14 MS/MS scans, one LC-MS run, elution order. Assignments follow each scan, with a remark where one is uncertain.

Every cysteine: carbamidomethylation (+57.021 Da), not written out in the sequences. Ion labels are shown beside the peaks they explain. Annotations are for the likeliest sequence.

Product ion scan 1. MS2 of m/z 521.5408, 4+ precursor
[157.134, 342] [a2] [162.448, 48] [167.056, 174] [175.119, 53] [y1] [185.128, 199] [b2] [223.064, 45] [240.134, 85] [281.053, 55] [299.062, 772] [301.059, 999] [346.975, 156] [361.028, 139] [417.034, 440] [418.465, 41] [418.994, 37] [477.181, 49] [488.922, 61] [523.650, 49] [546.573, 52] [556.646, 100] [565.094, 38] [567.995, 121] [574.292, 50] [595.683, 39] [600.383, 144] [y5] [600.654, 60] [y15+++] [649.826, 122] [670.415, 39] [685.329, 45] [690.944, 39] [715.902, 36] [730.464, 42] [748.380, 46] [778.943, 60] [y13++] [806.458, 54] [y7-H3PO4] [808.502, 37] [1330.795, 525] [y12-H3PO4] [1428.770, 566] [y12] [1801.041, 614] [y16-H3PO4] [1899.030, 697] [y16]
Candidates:
1. ALVDQKPSVIKHS(ph)PTVKR 0.80
2. ALVDQKPS(ph)VIKHSPTVKR 0.10
Localization is not certain.

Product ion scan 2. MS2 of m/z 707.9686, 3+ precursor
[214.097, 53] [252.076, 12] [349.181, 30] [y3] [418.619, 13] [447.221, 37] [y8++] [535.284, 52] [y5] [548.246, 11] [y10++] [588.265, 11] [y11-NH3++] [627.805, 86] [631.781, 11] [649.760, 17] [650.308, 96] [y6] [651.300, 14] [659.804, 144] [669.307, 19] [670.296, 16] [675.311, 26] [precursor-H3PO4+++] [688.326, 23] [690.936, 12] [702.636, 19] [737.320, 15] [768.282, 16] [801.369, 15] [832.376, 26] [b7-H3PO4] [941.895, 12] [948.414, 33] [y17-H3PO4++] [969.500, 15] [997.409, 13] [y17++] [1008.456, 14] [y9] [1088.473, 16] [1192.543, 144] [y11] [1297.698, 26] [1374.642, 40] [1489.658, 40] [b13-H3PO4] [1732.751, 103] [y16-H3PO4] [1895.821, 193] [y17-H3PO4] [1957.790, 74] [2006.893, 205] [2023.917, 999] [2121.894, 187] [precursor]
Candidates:
1. KYDQDLS(ph)PSDDKDSVSSR 0.99
Formula: C83H133N24O39P | Monoisotopic mass: 2120.8899 Da

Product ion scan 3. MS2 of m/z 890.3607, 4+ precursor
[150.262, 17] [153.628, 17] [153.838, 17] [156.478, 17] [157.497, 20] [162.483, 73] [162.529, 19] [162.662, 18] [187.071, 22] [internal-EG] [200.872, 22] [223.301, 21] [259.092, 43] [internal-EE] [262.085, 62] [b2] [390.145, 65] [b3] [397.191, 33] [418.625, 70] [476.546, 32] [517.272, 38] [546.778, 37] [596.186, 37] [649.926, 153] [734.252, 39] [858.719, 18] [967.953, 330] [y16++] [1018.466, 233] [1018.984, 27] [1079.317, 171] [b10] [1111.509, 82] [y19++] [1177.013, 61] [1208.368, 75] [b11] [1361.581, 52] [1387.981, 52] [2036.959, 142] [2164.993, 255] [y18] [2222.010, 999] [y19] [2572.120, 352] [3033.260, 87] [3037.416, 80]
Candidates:
1. NM(ox)QGGDDDDDEEGETGLTEEEKEEEEKEVEK 0.90
Formula: C139H216N36O71S | Monoisotopic mass: 3557.4119 Da

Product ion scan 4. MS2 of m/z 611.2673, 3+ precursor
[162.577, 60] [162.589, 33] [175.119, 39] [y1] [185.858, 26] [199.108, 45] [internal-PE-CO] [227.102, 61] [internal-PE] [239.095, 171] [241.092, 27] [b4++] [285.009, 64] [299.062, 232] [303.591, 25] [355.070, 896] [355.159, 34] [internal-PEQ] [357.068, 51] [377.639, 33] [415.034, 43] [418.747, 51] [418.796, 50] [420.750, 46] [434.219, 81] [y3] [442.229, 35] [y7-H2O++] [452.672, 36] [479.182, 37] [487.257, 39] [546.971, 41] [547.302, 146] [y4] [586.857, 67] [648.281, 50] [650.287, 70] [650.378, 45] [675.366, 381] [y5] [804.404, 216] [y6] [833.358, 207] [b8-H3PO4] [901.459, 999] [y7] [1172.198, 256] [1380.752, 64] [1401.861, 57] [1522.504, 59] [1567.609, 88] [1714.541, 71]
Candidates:
1. GQKS(ph)MDGFPEQLCVR 0.99
Formula: C73H119N22O27PS2 | Monoisotopic mass: 1830.7794 Da

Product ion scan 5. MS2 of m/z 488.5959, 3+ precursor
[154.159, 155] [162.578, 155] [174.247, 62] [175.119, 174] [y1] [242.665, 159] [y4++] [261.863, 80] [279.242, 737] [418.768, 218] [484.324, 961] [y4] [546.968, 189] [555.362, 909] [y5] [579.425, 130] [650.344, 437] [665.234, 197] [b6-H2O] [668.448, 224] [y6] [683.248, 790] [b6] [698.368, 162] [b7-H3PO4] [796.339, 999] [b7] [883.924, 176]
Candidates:
1. RASS(ph)SNLLAPLVR 0.40
2. RAS(ph)SSNLLAPLVR 0.35
3. RASSS(ph)NLLAPLVR 0.15
Localization is not certain.

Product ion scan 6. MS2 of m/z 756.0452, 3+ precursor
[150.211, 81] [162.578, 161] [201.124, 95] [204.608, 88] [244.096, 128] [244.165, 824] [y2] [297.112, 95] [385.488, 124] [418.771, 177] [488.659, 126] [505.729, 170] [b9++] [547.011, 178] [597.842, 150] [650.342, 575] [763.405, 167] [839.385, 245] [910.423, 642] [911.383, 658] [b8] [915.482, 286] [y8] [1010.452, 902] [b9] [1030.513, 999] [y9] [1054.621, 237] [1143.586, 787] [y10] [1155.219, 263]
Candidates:
1. KVSVS(ph)ESNVLLDENVLTDPK 0.45
2. KVS(ph)VSESNVLLDENVLTDPK 0.30
3. KVSVSES(ph)NVLLDENVLTDPK 0.15
Localization is not certain.

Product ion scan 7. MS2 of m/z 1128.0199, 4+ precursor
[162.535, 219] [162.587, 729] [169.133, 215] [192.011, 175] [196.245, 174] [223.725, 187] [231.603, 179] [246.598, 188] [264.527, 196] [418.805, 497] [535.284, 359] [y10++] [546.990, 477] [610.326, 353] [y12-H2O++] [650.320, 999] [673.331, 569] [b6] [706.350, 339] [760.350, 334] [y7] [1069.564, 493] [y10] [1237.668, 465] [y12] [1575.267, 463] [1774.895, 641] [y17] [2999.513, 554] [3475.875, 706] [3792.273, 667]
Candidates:
1. RLSDSNFM(ox)S(ph)NLPNGYMSDLQRPDPPQQSPAPVLSPGSQER 0.10
2. RLSDSNFM(ox)SNLPNGYMSDLQRPDPPQQS(ph)PAPVLSPGSQER 0.10
3. RLSDS(ph)NFM(ox)SNLPNGYMSDLQRPDPPQQSPAPVLSPGSQER 0.10
4. RLS(ph)DSNFM(ox)SNLPNGYMSDLQRPDPPQQSPAPVLSPGSQER 0.10
Localization is not certain.

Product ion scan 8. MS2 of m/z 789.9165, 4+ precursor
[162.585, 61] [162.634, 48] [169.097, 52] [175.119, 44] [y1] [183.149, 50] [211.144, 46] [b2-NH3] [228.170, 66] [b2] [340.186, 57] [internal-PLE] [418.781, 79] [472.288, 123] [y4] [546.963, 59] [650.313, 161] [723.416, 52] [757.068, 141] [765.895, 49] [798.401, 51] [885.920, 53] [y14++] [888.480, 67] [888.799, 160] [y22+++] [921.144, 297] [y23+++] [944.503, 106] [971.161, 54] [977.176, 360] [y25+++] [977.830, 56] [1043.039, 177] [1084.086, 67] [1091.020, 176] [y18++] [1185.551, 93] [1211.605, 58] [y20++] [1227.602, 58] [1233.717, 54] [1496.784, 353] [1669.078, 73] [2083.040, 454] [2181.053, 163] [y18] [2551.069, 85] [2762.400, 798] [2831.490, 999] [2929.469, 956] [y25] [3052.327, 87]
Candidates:
1. VKPAPLEIKPLAEWEEY(ph)TAPVRSPVTR 0.40
2. VKPAPLEIKPLAEWEEYTAPVRS(ph)PVTR 0.40
3. VKPAPLEIKPLAEWEEYT(ph)APVRSPVTR 0.05
Localization is not certain.

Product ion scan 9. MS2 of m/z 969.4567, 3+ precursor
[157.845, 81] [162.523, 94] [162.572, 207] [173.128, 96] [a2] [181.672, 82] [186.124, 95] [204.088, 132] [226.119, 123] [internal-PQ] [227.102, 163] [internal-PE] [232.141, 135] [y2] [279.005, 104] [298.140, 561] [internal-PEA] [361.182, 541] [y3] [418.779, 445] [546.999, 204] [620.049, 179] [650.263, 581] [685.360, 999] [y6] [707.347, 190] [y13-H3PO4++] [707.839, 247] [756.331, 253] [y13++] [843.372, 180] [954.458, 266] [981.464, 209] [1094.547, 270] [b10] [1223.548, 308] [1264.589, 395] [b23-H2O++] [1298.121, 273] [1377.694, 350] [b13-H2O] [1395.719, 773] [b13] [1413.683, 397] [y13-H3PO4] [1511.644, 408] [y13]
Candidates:
1. SLIDSLHEQASTLPEAYAQS(ph)PQVEGR 0.60

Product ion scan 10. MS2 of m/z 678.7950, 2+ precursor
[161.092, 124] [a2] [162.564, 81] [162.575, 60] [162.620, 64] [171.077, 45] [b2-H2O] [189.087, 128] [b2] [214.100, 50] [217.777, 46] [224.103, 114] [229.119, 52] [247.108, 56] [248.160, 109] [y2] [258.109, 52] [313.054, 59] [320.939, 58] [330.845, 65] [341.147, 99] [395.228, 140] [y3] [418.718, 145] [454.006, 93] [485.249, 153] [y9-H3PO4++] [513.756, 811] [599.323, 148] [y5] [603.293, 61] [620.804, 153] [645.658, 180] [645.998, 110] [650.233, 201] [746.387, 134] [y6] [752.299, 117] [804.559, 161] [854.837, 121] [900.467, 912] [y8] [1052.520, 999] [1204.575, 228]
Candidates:
1. TSTS(ph)PGFGFFTK 0.95
Formula: C60H86N13O21P | Monoisotopic mass: 1355.5799 Da

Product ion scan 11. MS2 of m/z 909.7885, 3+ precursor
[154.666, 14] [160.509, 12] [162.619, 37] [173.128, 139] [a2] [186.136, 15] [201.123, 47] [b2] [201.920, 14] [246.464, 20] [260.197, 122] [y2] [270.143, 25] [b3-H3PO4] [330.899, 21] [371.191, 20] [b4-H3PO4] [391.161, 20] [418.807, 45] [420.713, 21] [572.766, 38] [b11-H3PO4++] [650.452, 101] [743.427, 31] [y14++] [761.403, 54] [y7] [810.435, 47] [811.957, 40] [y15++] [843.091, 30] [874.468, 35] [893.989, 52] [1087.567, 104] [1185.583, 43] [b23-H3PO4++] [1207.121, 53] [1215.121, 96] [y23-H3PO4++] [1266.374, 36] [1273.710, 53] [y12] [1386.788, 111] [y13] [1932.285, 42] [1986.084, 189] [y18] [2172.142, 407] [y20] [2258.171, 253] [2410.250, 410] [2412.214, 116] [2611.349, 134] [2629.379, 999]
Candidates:
1. SLS(ph)TSGESLYHVLGVDKLATVDDIK 0.30
2. SLSTS(ph)GESLYHVLGVDKLATVDDIK 0.25
3. SLSTSGES(ph)LYHVLGVDKLATVDDIK 0.15
4. SLST(ph)SGESLYHVLGVDKLATVDDIK 0.15
Localization is not certain.

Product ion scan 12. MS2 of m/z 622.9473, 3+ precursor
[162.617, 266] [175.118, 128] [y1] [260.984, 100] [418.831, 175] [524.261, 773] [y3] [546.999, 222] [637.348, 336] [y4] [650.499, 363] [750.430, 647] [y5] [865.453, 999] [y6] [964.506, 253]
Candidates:
1. SKS(ph)CCSLVDLLYWR 0.35
2. S(ph)KSCCSLVDLLYWR 0.30
3. SKSCCS(ph)LVDLLYWR 0.25
Localization is not certain.

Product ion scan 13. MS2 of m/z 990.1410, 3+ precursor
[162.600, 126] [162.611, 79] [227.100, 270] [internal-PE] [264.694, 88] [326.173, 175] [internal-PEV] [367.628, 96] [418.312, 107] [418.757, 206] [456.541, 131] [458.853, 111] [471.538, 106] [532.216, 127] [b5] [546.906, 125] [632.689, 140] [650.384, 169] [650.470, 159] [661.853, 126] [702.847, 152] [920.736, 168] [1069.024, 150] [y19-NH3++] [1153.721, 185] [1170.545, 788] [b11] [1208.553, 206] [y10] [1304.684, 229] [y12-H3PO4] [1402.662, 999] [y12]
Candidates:
1. AM(ox)GQQPGEELLPEVAPPPLMT(ph)PDVEVK 0.60

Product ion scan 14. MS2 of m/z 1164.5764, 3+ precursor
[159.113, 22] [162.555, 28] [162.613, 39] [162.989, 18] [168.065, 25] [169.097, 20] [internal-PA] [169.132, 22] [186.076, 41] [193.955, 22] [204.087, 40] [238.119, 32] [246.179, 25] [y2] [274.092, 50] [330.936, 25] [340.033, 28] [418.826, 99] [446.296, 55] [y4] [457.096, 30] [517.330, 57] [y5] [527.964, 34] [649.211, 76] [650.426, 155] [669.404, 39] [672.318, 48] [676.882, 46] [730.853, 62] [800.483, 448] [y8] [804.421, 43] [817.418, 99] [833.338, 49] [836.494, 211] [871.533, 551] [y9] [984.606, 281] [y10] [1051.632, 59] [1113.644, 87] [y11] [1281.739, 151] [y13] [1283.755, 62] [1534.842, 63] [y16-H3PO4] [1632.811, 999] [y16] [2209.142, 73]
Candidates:
1. IQSGDDVASSVDSVVAVTEPSS(ph)PAEIAPSVASIVK 0.75
2. IQSGDDVASSVDSVVAVTEPS(ph)SPAEIAPSVASIVK 0.15
Localization is not certain.

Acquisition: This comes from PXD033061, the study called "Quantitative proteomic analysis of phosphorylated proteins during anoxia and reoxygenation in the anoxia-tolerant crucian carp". The biological material was derived from Carassius carassius. Brain tissue lysed, acetone-precipitated, reduced, alkylated and trypsin-digested; phosphopeptides enriched on TiO2; nano-LC C18 50 cm, 180 min gradient; Q Exactive data-dependent top-10 HCD, label-free quantitation. Recorded for this sample: material: brain; extract: phosphopeptides (TiO2 enrichment). The digesting enzyme was trypsin. The instrument was Q Exactive.